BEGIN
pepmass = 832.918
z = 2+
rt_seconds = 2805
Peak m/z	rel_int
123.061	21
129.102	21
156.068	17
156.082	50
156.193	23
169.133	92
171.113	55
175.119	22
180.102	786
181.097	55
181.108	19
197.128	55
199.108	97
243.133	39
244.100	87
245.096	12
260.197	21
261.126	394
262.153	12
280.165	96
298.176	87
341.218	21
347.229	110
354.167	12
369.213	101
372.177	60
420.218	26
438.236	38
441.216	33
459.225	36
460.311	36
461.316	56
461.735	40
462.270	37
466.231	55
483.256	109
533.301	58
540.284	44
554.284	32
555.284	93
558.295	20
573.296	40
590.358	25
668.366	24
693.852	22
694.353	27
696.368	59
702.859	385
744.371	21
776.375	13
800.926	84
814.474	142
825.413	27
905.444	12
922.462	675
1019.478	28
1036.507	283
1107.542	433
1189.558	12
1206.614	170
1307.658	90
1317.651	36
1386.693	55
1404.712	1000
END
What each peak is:
175.12,y1 +R
262.15,y2 +S
462.27,y4 +SL
533.30,y5 +A
696.37,y6 +Y
825.41,y7 +E
922.46,y8 +P
461.74,y8 2+
1036.51,y9 +N
1107.54,y10 +A
1206.61,y11 +V
1307.66,y12 +T
1404.71,y13 +P
702.86,y13 2+
776.38,y14 2+ +M[Oxidation]
261.13,b2 +LM[Oxidation]
459.23,b4 +PT
558.30,b5 +V
905.44,y8-NH3
1019.48,y9-NH3
1386.69,y13-H2O
693.85,y13-H2O 2+
694.35,y13-NH3 2+
197.13,b2-CH4SO
441.22,b4-H2O
540.28,b5-H2O
171.11,int. VA
181.10,int. PT-H2O
199.11,int. PT
245.10,int. M[Oxidation]P
280.17,int. PTV-H2O
298.18,int. PTV
369.21,int. PTVA
483.26,int. PTVAN
Proposed peptides:
  LM[Oxidation]PTVANPEYASLSR	99%
Modifications: oxidation on M2
Chemical formula: C72H117N19O24S
Explained intensity: 69%
Bonds covered: 13 of 14
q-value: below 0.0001
Source protein: Uracil-xanthine permease (Pden_3917, A1B8Y9)
Protein positions: 200-214
Species: Paracoccus denitrificans
Precursor neutral mass: 1663.821 Da
Stretches of unproven order: S12-L13

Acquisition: Sample from Paracoccus denitrificans SD1. Experimental condition: material: cells. The peptides result from digestion with trypsin. These are HCD spectra acquired on Orbitrap Exploris 480.